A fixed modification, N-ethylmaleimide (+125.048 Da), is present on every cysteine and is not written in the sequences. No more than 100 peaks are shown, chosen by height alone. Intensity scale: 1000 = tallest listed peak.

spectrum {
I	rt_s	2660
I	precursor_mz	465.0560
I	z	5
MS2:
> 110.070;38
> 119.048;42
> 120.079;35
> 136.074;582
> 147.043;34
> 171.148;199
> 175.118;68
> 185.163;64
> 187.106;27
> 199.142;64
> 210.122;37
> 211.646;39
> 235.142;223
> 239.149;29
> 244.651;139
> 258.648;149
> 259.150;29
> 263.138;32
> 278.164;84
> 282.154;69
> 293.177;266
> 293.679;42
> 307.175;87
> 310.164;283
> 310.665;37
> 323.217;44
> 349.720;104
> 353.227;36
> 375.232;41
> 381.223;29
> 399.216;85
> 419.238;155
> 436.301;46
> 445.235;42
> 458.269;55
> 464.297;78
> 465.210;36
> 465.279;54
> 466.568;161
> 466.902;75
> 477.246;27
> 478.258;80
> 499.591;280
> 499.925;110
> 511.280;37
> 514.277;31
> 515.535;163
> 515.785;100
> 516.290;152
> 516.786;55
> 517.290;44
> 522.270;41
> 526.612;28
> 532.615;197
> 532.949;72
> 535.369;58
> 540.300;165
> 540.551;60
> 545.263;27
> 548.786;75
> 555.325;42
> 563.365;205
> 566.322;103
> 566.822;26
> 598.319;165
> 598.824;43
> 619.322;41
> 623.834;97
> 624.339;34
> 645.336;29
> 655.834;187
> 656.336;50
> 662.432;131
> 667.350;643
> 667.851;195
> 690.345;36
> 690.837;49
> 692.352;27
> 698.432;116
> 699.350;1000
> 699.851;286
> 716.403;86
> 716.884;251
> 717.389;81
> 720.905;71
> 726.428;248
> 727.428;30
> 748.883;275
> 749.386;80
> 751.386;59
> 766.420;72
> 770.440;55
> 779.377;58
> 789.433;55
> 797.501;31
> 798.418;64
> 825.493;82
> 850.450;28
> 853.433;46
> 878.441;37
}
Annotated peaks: 175.118 [y1 +R], 375.232 [y3 +TV], 522.270 [y4 +M[Oxidation]], 619.322 [y5 +P], 310.164 [y5^2], 853.433 [y7 +PH], 548.786 [y9^2 +SR], 598.319 [y10^2 +V], 399.216 [y10^3], 655.834 [y11^2 +D], 699.350 [y12^2 +S], 748.883 [y13^2 +V], 499.591 [y13^3], 798.418 [y14^2 +V], 532.615 [y14^3], 263.138 [b2 +YV], 419.238 [b3 +R], 210.122 [b3^2], 516.290 [b4 +P], 258.648 [b4^2], 307.175 [b5^2 +P], 726.428 [b6 +I], 825.493 [b7 +V], 458.269 [y4-64], 555.325 [y5-64], 278.164 [y5-64^2], 789.433 [y7-64], 516.786 [y9-64^2], 566.322 [y10-64^2], 623.834 [y11-64^2], 667.350 [y12-64^2], 690.345 [y12-18^2], 690.837 [y12-17^2], 716.884 [y13-64^2], 766.420 [y14-64^2], 235.142 [a2], 698.432 [a6], 797.501 [a7], 171.148 [internal-VV-28], 187.106 [internal-VS], 199.142 [internal-VV], 353.227 [internal-VRP], 464.297 [internal-RPPI], 110.070 [imm(H)], 136.074 [imm(Y)], 259.150 [b4^2 isotope], 310.665 [y5^2 isotope], 499.925 [y13^3 isotope], 517.290 [y9-64^2 isotope], 532.949 [y14^3 isotope], 566.822 [y10-64^2 isotope], 598.824 [y10^2 isotope], 624.339 [y11-64^2 isotope], 656.336 [y11^2 isotope], 667.851 [y12-64^2 isotope], 699.851 [y12^2 isotope], 717.389 [y13-64^2 isotope], 727.428 [b6 isotope], 749.386 [y13^2 isotope]
First choice: YVRPPIVVSDVSRPHPM[Oxidation]TVR (very high)
Formula: C103H169N31O28S; Monoisotopic mass: 2320.2474 Da; Error: -1.6 ppm; Intensity explained: 73%; Backbone bonds with an ion: 15 of 19; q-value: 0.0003; Neutral mass: 2320.244 Da

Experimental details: The study covers Yarrowia lipolytica and Rhodotorula toruloides. Sample details: strain: IFO0880; material: cells; method: label-free data-dependent acquisition, Orbitrap Fusion Lumos. Cleaved with trypsin. Peptides were fragmented with HCD.